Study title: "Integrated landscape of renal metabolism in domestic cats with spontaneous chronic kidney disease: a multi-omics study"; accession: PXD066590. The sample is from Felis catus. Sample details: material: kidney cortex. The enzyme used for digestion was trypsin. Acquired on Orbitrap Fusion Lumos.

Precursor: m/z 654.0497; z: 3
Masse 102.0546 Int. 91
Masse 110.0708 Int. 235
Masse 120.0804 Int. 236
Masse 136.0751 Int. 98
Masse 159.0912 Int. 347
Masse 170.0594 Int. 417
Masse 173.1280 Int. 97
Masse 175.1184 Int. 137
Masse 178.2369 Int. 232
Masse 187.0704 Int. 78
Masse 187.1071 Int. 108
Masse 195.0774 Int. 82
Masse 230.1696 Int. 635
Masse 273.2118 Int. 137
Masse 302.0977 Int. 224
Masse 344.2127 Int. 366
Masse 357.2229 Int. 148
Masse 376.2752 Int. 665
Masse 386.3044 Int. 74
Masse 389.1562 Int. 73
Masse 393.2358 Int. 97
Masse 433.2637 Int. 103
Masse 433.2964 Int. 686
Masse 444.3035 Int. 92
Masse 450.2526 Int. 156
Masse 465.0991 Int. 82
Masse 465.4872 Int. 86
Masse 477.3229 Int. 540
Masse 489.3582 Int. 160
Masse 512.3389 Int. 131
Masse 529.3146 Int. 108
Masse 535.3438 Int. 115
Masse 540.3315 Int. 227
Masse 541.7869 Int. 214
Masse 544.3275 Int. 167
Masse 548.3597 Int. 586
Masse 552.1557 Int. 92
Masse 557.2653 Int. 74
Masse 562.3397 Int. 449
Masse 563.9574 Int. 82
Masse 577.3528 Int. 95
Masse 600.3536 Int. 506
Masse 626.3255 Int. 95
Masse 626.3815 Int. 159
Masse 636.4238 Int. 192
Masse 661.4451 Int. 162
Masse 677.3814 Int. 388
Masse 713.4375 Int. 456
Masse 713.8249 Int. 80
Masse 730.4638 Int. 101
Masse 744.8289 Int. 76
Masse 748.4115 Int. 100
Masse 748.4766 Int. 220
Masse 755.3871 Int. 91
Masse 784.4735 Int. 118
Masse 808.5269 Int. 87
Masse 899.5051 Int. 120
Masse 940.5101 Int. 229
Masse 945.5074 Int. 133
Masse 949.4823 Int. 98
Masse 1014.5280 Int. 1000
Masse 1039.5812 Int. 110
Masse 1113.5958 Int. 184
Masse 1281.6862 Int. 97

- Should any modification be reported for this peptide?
  Affirmative: a TMT 6/10/11-plex tag on the N-terminus, deamidation on N7 and a TMT 6/10/11-plex tag on K15.

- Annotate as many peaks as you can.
  y1 +K(+229.16) = 376.2752, y2 +T = 477.3229, y3 +A = 548.3597, y4 +L = 661.4451, y5 +S = 748.4766, b3 +(+229.16)-GLE = 529.3146, b4 +A = 600.3536, b5 +I = 713.4375, b6 +A = 784.4735, b7 +N(+0.98) = 899.5051, b8 +D = 1014.5280, b9 +V = 1113.5958, y5-H2O = 730.4638, b11-H2O = 1281.6862, internal-AN(+0.98)D = 302.0977, immonium E = 102.0546, whole tag = 230.1696

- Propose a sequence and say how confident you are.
  #1 (+229.16)-GLEAIAN(+0.98)DVVSLATK(+229.16), 0.99

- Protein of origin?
  Acetyltransferase component of pyruvate dehydrogenase complex (DLAT, A0ABI7ZC99), residues 533 to 547.

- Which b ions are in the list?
  b3, b4, b5, b6, b7, b8 and b9.